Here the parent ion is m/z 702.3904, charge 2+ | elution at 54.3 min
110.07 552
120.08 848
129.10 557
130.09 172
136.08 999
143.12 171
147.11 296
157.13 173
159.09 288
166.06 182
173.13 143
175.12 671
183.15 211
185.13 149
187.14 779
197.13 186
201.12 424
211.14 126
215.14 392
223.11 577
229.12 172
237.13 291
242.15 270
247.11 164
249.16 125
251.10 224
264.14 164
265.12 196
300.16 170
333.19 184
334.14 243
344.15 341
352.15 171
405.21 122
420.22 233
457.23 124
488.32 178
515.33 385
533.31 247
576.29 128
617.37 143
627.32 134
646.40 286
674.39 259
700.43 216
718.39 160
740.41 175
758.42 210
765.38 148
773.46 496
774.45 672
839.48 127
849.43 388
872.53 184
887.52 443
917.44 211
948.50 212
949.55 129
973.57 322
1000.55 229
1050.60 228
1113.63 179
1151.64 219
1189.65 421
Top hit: TLSETVVADSLLR
Confidence: almost certain
Mods: none; Monoisotopic mass: 1402.7668 Da; Intensity explained: 21%; Cleavages seen: 7 of 12; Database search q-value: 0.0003; Precursor neutral mass: 1402.766 Da
Annotation:
175.12  y1
187.14  a2
197.13  b2-H2O
215.14  b2
488.32  y4
674.39  y6
773.46  y7
872.53  y8
973.57  y9
1189.65  y11
Probably co-isolated: DIDLVMTQAGVSR [z=2] - b3 344.15, b4 457.23, y7 718.39, y8 849.43, y9 948.50

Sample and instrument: Cleavage enzyme: trypsin. Precursors were fragmented using HCD.